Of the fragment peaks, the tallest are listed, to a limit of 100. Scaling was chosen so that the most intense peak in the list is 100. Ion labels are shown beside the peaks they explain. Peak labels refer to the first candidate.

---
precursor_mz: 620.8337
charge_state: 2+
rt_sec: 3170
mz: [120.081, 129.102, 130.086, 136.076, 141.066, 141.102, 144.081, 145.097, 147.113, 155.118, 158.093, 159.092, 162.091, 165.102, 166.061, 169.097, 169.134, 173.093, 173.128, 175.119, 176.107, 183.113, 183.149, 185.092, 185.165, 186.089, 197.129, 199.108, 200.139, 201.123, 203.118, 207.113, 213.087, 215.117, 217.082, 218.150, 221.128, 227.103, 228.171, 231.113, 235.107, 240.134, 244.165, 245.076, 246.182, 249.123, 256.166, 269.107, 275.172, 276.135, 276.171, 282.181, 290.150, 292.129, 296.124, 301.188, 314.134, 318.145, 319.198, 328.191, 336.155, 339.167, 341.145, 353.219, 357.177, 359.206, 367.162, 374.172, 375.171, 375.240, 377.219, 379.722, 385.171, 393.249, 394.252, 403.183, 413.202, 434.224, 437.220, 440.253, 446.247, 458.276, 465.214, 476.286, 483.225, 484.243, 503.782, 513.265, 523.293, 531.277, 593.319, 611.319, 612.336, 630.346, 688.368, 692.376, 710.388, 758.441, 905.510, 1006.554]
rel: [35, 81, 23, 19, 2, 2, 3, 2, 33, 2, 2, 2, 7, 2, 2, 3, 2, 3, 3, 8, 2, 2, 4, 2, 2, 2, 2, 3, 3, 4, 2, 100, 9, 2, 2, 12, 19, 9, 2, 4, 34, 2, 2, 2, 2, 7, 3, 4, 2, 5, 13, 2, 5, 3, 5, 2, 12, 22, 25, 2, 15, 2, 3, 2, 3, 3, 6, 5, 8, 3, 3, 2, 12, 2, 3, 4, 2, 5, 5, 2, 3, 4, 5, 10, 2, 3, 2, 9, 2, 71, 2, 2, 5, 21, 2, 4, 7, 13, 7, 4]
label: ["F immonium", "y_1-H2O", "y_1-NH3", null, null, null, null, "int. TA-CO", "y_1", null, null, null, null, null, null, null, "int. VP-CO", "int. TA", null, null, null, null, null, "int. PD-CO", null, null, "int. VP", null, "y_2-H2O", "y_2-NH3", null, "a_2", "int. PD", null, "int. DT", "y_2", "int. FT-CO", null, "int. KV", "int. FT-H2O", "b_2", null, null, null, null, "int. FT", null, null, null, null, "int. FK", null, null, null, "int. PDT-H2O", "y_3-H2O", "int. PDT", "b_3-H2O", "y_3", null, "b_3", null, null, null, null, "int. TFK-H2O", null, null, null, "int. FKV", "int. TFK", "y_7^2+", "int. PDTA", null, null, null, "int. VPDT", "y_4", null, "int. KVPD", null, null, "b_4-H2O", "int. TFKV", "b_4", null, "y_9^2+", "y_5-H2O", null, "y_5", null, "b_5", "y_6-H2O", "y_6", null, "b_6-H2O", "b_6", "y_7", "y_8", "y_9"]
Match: SFTFKVPDTAK (confidence 0.99)
Formula: C58H89N13O17 | Calculated mass: 1239.6499 Da | Cleavages seen: 9 of 10 | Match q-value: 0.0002 | From protein: Uncharacterized protein (TDE_2708, Q73J68) | Organism: Treponema denticola | Stretches of unproven order: S1-F2

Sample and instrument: The sample comes from Treponema denticola ATCC 35405. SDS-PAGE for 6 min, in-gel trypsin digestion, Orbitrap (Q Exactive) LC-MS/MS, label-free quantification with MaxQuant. The sample: strain: ATCC 35405. Protease for the digest: trypsin. The instrument in this experiment was Q Exactive.